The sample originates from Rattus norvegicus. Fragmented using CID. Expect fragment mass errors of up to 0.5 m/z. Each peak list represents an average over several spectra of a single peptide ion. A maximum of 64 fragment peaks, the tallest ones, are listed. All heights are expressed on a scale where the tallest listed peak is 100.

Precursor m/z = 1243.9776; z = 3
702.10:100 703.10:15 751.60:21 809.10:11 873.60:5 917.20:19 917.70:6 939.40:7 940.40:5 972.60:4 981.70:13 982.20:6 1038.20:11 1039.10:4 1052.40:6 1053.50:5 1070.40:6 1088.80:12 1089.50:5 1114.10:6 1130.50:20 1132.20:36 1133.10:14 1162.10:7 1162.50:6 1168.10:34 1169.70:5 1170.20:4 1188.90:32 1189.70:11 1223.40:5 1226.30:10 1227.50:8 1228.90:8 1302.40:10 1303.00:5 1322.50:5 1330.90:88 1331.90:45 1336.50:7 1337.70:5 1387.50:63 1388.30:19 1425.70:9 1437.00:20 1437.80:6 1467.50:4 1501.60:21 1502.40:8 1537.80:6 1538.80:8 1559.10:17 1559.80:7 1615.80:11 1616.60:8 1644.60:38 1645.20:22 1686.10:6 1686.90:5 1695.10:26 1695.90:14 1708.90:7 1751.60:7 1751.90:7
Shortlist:
* EVLTGNDEVIGQVLSTLESEDVPYTAALTAVRPSR | 0.99
Formula: C161H265N43O58
Calculated mass: 3728.9109 Da
Labelled peaks:
702.10 100 y_13^2
703.10 15 ?
751.60 21 y_14^2
809.10 11 y_15^2
873.60 5 y_16^2
917.20 19 y_17^2
917.70 6 ?
939.40 7 b_9-18
940.40 5 ?
972.60 4 y_18-18^2
981.70 13 y_18^2
982.20 6 ?
1038.20 11 y_19^2
1039.10 4 ?
1052.40 6 ?
1053.50 5 ?
1070.40 6 b_10
1088.80 12 y_20^2
1089.50 5 ?
1114.10 6 ?
1130.50 20 y_32^3
1132.20 36 y_21^2
1133.10 14 ?
1162.10 7 ?
1162.50 6 ?
1168.10 34 y_33^3
1169.70 5 ?
1170.20 4 ?
1188.90 32 y_22^2
1189.70 11 ?
1223.40 5 ?
1226.30 10 ?
1227.50 8 ?
1228.90 8 ?
1302.40 10 y_24^2
1303.00 5 ?
1322.50 5 ?
1330.90 88 y_25^2
1331.90 45 ?
1336.50 7 ?
1337.70 5 ?
1387.50 63 y_26^2
1388.30 19 ?
1425.70 9 ?
1437.00 20 y_27^2
1437.80 6 ?
1467.50 4 ?
1501.60 21 y_28^2 or y_14
1502.40 8 ?
1537.80 6 b_15-17
1538.80 8 ?
1559.10 17 y_29^2 or b_30^2
1559.80 7 ?
1615.80 11 y_30^2
1616.60 8 ?
1644.60 38 y_31^2
1645.20 22 ?
1686.10 6 ?
1686.90 5 ?
1695.10 26 y_32^2
1695.90 14 ?
1708.90 7 ?
1751.60 7 y_33^2
1751.90 7 ?